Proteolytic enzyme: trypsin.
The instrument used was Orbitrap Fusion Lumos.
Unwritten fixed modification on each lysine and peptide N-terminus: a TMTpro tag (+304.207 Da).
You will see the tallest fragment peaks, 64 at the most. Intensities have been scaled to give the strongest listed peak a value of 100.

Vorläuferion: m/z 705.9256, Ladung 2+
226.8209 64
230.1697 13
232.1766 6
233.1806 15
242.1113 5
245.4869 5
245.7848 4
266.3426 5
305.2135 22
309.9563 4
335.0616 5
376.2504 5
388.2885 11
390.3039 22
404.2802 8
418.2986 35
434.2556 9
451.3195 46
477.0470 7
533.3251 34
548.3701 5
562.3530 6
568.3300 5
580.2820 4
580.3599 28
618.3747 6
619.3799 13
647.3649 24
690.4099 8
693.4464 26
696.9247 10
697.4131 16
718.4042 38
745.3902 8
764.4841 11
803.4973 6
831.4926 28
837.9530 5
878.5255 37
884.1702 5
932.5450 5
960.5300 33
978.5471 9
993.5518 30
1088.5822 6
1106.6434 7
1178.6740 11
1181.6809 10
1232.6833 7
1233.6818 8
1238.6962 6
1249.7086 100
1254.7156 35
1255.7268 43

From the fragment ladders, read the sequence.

The precursor has m/z 705.9256 and charge 2+, which gives a neutral mass of 1409.837 Da.

y fragments, read from the C-terminus, starting with one water and one proton (19.018):
y1 451.3195: +432.3017 = K(+304.21)
y2 580.3599: +129.0404 = E
y3 693.4464: +113.0865 = L/I
y4 764.4841: +71.0377 = A
y5 878.5255: +114.0414 = N
y6 993.5518: +115.0263 = D
Final y -> MH+: 417.29 = L/I with the terminal +304.21

Series: b; read from: N-terminus; start: a proton (1.007):
b1 418.2986: +417.2913 = L/I with the terminal +304.21
b2 533.3251: +115.0265 = D
b3 647.3649: +114.0398 = N
b4 718.4042: +71.0393 = A
b5 831.4926: +113.0884 = L/I
b6 960.5300: +129.0374 = E
Whole peptide (MH+, less water) minus the last b ion: 432.30 = K(+304.21)

Record: peptide IDNALEK, matched; mass 1409.838 Da, calculated. The masses do not tell L from I, so that choice is not read from the ladders.

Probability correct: 0.99
Identified fragments: 451.3195 (y1), 580.3599 (y2), 693.4464 (y3), 764.4841 (y4), 878.5255 (y5), 993.5518 (y6), 418.2986 (b1), 533.3251 (b2), 647.3649 (b3), 718.4042 (b4), 831.4926 (b5), 960.5300 (b6), 562.3530 (y2-H2O), 390.3039 (a1), 690.4099 (a4), 803.4973 (a5), 696.9247 (precursor-H2O++), 697.4131 (precursor-NH3++), 305.2135 (tag ion)